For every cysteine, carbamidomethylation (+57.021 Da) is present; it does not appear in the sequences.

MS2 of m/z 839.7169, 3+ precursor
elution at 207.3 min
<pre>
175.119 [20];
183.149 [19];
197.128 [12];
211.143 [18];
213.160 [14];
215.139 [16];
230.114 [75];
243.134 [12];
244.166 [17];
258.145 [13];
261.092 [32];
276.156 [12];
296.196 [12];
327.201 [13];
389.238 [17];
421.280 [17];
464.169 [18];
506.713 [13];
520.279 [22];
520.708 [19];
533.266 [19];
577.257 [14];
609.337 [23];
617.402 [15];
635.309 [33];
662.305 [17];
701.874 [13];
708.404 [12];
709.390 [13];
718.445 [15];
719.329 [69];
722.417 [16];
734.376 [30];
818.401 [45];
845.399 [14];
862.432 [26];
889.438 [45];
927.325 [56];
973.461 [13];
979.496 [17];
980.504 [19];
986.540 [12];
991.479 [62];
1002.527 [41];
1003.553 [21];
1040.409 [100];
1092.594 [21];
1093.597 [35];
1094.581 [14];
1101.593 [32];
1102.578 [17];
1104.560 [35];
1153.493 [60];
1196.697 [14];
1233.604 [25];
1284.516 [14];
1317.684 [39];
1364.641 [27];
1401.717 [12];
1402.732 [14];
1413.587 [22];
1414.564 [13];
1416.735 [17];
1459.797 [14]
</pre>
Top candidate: NAEHEACDLLMEIEQVDMLEK
Match confidence: high
Modifications: only the fixed ones
Calculated mass: 2516.1233 Da
Mass error: +2.2 ppm
Explained intensity: 43%
Backbone bonds with an ion: 12 of 20
Source protein: 26S proteasome non-ATPase regulatory subunit 2 (PSMD2, Q13200)
Neutral mass: 2516.129 Da
Peak annotations: 215.139 = int EI-CO | 243.134 = int EI | 258.145 = y2-H2O | 261.092 = int ME | 276.156 = y2 | 389.238 = y3 | 464.169 = b8 2+ | 520.279 = y4 | 520.708 = b9 2+ | 577.257 = b10 2+ | 635.309 = y5 | 734.376 = y6 | 845.399 = y7-NH3 | 862.432 = y7 | 927.325 = b8 | 973.461 = y8-H2O | 991.479 = y8 | 1040.409 = b9 | 1104.560 = y9 | 1153.493 = b10 | 1233.604 = y10 | 1364.641 = y11 | 1413.587 = b12

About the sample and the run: This sample is of Homo sapiens origin. The spectra were recorded with HCD fragmentation.